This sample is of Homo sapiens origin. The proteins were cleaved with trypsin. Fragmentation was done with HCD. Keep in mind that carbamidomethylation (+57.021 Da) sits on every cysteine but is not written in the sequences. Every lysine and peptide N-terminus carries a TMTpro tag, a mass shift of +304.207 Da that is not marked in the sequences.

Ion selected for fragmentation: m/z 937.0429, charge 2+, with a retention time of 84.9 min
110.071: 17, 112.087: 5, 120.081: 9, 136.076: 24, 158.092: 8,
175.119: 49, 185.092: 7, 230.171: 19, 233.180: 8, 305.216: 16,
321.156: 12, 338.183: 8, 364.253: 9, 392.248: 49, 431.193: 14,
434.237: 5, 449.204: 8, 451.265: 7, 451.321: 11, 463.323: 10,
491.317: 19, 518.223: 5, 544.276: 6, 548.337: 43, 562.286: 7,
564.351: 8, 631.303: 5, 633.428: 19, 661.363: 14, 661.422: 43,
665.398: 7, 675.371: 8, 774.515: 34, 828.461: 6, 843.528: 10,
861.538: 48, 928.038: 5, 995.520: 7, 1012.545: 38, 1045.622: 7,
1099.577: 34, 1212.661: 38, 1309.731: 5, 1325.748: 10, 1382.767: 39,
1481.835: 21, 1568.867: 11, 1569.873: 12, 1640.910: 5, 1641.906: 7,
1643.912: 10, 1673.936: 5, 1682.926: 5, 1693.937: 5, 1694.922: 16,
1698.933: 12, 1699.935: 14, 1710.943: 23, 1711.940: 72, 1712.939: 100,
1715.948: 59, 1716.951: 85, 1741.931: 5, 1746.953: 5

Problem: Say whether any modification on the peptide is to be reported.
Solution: No, none to report.

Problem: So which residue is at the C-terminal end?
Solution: Arginine (R)

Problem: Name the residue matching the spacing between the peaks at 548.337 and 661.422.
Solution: Taking the difference yields 113.085, in agreement with leucine or isoleucine (L/I), residue mass 113.084.

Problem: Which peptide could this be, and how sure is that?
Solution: SVGILSPSYTLLYR (very strong, 99%)

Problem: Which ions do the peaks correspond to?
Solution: 175.12 = y1; 392.25 = b1; 861.54 = b6; 661.42 = b4; 548.34 = b3; 1382.77 = y12; 1012.55 = y8; 1212.66 = y10; 1099.58 = y9; 136.08 = Y immonium; 1481.84 = y13; 633.43 = a4; 491.32 = b2; 305.22 = cleaved tag; 321.16 = y2-NH3; 463.32 = a2; 843.53 = b6-H2O; 1325.75 = y11; 364.25 = a1; 564.35 = y4; 338.18 = y2; 675.37 = int PSYTLL; 158.09 = y1-NH3; 449.20 = int PSYT; 995.52 = y8-NH3; 451.27 = y3; 562.29 = int PSYTL; 185.09 = int SP; 1045.62 = b8; 665.40 = y5; 828.46 = y6; 1309.73 = b10; 928.04 = precursor-H2O(2+); 434.24 = y3-NH3; 112.09 = R-NH3 immonium